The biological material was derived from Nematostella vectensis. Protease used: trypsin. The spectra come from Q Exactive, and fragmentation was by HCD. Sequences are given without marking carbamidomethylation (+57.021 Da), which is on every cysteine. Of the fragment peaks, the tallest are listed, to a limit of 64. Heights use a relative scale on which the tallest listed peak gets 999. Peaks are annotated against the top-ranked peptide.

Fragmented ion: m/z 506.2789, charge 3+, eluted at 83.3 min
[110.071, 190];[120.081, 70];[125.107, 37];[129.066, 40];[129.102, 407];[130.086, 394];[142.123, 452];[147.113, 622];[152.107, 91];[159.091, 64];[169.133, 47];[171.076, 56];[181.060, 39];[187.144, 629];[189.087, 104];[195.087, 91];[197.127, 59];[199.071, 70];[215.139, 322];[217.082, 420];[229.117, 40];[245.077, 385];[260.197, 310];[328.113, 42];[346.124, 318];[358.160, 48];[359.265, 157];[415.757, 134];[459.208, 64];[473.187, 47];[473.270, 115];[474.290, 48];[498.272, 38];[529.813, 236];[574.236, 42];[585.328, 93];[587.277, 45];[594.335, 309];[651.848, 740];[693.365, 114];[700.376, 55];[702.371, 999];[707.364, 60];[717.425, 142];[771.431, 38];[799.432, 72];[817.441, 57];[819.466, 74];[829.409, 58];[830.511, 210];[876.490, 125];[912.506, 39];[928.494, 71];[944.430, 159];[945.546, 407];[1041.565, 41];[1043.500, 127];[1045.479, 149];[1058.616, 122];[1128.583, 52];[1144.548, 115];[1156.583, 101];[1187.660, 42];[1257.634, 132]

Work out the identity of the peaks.
y1 at 147.113, y2 at 260.197, y3 at 359.265, y4 at 474.290, y6 at 717.425, y7 at 830.511, y7^2 at 415.757, y8^2 at 473.270, y9 at 1058.616, y9^2 at 529.813, y10 at 1187.660, y10^2 at 594.335, y11^2 at 651.848, y12^2 at 702.371, b2 at 215.139, b4 at 459.208, b11 at 1257.634, y1-H2O at 129.102, y1-NH3 at 130.086, y10-H2O^2 at 585.328, y12-H2O^2 at 693.365, b2-H2O at 197.127, a2 at 187.144, int. TD-CO at 189.087, int. TD-H2O at 199.071, int. TD at 217.082, int. ID at 229.117, int. DE at 245.077, int. TDE-H2O at 328.113, int. TDE at 346.124, int. DEI at 358.160, int. DEID at 473.187

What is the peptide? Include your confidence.
ITDEIDLSRDVLK [0.99]